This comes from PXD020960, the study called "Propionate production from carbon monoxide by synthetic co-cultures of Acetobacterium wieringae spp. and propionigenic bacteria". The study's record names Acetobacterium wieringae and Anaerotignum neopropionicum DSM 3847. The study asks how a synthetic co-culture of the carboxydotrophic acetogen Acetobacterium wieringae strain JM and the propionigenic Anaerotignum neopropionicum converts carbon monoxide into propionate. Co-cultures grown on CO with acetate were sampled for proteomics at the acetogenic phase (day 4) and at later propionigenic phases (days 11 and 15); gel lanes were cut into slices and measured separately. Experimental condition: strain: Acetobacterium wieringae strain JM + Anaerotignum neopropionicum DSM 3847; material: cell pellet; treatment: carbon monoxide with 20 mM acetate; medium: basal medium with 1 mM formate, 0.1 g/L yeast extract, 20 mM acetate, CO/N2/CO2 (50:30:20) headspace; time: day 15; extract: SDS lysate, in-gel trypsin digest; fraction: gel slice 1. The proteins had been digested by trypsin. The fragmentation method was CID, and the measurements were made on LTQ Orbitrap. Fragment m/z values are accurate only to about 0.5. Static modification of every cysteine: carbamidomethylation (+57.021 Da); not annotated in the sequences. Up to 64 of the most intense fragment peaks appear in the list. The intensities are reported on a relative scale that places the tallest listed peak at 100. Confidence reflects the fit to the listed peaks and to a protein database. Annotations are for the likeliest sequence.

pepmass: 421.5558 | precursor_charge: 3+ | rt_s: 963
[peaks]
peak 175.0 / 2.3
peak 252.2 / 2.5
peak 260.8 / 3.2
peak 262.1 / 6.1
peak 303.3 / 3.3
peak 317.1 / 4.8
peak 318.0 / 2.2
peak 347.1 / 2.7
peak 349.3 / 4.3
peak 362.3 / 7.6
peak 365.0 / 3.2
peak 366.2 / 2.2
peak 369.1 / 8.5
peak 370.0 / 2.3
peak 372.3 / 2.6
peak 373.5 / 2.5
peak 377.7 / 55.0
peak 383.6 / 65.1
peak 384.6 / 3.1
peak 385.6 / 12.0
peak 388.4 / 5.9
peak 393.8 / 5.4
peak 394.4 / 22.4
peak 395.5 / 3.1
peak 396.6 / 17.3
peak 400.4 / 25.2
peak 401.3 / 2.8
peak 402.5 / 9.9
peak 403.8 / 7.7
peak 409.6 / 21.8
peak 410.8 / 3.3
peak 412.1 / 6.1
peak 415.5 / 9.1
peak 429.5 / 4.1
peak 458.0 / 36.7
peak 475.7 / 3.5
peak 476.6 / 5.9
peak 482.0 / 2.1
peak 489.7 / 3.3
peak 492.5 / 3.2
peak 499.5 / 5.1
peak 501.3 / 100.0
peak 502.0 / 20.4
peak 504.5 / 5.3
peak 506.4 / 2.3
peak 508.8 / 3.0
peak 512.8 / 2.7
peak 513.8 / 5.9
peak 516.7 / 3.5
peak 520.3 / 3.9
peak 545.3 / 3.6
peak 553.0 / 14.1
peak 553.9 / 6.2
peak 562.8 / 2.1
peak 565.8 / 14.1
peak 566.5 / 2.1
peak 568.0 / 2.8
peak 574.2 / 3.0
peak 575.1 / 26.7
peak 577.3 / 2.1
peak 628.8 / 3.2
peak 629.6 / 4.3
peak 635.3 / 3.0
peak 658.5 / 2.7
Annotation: 262.1 (b3), 383.6 (y10^3+), 458.0 (y8^2+), 501.3 (y9^2+), 565.8 (y10-H2O^2+), 575.1 (y10^2+), 658.5 (y5)
Interpretation: GGM(+15.99)SGAQLEIKR (0.99)
Modifications: oxidation on M3; Molecular formula: C51H91N17O18S; Intensity explained: 40%; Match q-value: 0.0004; Source protein: Pyruvate:ferredoxin oxidoreductase (nifJ_3, A0A136WEC6); Species: Anaerotignum neopropionicum; Precursor neutral mass: 1261.646 Da